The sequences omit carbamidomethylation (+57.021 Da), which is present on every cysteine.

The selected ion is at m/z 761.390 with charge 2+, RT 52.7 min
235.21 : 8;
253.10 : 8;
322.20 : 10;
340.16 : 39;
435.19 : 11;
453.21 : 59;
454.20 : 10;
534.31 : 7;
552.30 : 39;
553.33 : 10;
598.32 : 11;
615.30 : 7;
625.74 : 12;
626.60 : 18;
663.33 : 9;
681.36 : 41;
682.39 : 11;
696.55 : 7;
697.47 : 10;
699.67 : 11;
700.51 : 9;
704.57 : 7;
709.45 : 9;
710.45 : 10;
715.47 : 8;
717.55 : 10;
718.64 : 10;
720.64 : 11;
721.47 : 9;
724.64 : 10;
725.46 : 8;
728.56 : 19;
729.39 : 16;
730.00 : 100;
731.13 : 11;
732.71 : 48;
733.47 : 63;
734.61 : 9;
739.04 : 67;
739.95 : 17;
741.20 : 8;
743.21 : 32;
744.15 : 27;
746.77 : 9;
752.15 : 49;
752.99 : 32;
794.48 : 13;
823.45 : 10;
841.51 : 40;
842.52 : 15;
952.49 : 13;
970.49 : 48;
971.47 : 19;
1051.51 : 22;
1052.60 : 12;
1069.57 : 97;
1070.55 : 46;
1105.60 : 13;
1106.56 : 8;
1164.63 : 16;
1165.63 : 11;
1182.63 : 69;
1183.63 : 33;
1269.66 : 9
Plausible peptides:
* EIEDKILEVLSM[Oxidation]S - 0.99
Mods: oxidation on M12; Formula: C65H112N14O25S; Calculated monoisotopic mass: 1520.7644 Da; Intensity explained: 56%; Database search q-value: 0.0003; Precursor neutral mass: 1520.765 Da
Fragment ions: y2 (253.10), y3-18 (322.20), y3 (340.16), y4-18 (435.19), y4 (453.21), y4 13C (454.20), y5-18 (534.31), y5 (552.30), y5 13C (553.33), b5-17 (598.32), b5 (615.30), y6-18 (663.33), y6 (681.36), y6 13C (682.39), b6-18 (710.45), b6 (728.56), prec-18^2 (752.15), y7 (794.48), b7-18 (823.45), b7 (841.51), b7 13C (842.52), b8-18 (952.49), b8 (970.49), b8 13C (971.47), b9-18 (1051.51), b9 (1069.57), b9 13C (1070.55), b10-18 (1164.63), b10 (1182.63), b10 13C (1183.63), b11 (1269.66)

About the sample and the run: Recorded for this sample: run type: standard; material: synthetic tryptic peptide pool. The instrument in this experiment was Orbitrap Fusion ETD; ions were fragmented by CID. MS2 resolution: low (0.5 m/z tolerance). These are synthetic peptides, not a digest.